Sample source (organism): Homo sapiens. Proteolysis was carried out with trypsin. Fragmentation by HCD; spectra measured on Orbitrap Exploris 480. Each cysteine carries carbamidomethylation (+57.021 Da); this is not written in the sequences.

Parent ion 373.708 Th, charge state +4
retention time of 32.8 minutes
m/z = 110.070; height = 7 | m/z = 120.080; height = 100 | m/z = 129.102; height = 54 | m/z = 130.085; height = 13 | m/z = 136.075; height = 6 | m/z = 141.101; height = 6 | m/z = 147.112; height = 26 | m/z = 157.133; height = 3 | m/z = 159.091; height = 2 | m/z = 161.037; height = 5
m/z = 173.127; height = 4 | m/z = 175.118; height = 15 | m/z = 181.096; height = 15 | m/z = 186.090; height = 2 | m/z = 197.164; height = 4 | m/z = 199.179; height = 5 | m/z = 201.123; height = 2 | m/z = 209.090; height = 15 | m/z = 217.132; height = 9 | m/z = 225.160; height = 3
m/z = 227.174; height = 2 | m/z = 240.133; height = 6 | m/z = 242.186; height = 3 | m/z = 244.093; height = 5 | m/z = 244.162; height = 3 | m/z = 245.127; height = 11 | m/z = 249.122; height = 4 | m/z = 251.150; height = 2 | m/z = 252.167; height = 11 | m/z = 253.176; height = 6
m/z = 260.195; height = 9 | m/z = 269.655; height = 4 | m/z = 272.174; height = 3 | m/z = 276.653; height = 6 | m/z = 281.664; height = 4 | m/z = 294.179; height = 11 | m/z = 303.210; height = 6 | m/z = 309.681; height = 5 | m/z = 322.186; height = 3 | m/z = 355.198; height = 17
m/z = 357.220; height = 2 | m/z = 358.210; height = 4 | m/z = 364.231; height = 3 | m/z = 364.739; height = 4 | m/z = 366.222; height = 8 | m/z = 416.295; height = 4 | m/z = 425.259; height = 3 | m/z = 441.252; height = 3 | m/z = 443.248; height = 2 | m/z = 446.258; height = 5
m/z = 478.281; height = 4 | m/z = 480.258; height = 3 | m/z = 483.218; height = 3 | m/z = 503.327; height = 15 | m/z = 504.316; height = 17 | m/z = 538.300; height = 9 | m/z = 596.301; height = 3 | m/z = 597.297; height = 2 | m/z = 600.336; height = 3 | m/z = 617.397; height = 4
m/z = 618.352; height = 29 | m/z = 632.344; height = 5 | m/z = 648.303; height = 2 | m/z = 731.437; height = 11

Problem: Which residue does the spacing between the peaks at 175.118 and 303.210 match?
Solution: It works out to 128.092, which fits lysine (K) (residue mass 128.095).

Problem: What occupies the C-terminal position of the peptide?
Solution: Arginine, written R.

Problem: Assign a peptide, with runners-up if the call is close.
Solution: {"FEKDQIIDSLKR": "confident"}

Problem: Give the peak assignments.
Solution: 120.080 = imm. F | 618.352 = y5+ | 175.118 = y1+ | 503.327 = y4+ | 731.437 = y6+ | 252.167 = y4++ | 366.222 = y6++ | 303.210 = y2+ | 309.681 = y5++ | 249.122 = a2+ | 478.281 = y8-NH3++ | 416.295 = y3+ | 357.220 = y6-H2O++